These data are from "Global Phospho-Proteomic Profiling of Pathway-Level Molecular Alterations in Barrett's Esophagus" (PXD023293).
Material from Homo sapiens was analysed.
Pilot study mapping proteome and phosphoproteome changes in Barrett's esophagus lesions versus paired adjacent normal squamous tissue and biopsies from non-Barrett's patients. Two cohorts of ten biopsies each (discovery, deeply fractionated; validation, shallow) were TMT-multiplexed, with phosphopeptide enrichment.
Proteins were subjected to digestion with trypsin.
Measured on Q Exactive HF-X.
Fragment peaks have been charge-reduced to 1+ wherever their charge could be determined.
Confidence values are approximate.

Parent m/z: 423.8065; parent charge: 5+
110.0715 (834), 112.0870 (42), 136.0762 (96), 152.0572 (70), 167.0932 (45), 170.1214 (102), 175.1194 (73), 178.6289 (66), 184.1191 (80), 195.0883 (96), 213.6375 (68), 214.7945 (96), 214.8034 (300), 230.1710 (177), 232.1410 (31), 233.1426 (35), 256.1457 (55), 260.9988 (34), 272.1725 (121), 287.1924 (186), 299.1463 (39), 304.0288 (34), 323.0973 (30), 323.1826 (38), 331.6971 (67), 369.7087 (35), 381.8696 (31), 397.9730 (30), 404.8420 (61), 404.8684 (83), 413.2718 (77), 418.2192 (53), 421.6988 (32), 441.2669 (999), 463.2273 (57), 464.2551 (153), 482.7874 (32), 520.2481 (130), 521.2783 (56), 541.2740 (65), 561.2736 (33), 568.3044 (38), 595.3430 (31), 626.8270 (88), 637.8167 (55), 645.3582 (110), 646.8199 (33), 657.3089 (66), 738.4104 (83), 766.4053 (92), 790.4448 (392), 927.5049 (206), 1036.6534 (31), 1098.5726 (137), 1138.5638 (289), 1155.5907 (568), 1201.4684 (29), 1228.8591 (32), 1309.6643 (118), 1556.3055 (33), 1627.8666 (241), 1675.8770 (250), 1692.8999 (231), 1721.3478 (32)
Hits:
1) (tmt)-HGSGLGHSSSHGQHGSGSGR 99%
Mods: a TMT 6/10/11-plex tag on the N-terminus
Chemical formula: C81[13C]4H132N33[15N]O30
Theoretical neutral mass: 2113.9953 Da
Share of listed intensity explained: 22%
Precursor neutral mass: 2113.996 Da
Order not shown by the fragments: G2-S3, L5-G6, H7-H11, G12-Q13, S16-S18
Peak labels: immonium H 110.0715, cleaved tag 230.1710, y6 520.2481, b6 738.4104, b1²⁺ 184.1191, y1 175.1194, y7 657.3089, y5 463.2273, b3²⁺ 256.1457, immonium R-NH3 112.0870, b4 568.3044, b6²⁺ 369.7087, y9²⁺ 421.6988, y2 232.1410